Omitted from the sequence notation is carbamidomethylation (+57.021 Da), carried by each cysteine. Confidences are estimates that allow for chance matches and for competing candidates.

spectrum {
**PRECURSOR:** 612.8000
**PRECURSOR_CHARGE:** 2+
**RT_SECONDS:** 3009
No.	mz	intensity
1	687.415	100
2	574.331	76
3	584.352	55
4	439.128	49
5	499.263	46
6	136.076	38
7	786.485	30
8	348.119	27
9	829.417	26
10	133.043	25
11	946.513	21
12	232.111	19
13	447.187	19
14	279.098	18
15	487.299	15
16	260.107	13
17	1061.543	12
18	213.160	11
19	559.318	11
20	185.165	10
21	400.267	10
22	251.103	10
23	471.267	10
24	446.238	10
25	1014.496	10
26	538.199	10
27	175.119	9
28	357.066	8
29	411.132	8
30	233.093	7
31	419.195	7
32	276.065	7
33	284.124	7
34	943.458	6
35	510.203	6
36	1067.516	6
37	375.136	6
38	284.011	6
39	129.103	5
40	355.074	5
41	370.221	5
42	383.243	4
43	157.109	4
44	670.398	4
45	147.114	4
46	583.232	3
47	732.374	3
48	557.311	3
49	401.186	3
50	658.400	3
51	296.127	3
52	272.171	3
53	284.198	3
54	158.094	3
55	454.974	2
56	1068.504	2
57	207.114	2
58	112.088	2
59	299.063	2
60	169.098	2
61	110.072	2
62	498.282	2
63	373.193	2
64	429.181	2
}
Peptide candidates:
1) YDCVISSPRK (prob. 90%)
Mods: only the fixed ones
Formula: C52H85N15O17S
Calculated monoisotopic mass: 1223.5969 Da
Precursor error: -9.3 ppm
Explained intensity: 61%
Bonds covered: 8 of 9
Taxon: Homo sapiens
Observed mass: 1223.585 Da
Order taken from the database: P8-R9
Fragment annotation:
112.09: R-NH3 immonium
129.10: y1-H2O
133.04: C(cam) immonium
136.08: Y immonium
147.11: y1
185.17: int. VI-CO
213.16: int. VI
232.11: int. CV-CO
251.10: a2
260.11: int. CV
276.07: int. DC
279.10: b2
373.19: int. CVI
375.14: int. DCV
383.24: y3-NH3
400.27: y3
411.13: a3
439.13: b3
487.30: y4
510.20: a4
538.20: b4
557.31: y5-NH3
574.33: y5
687.42: y6
786.49: y7
946.51: y8
1061.54: y9

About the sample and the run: Origin (species): Homo sapiens. Sample conditions: strain: HEK293T; material: cells; method: Q Exactive, data-dependent MS/MS. For digestion, trypsin was used. Fragmented using HCD.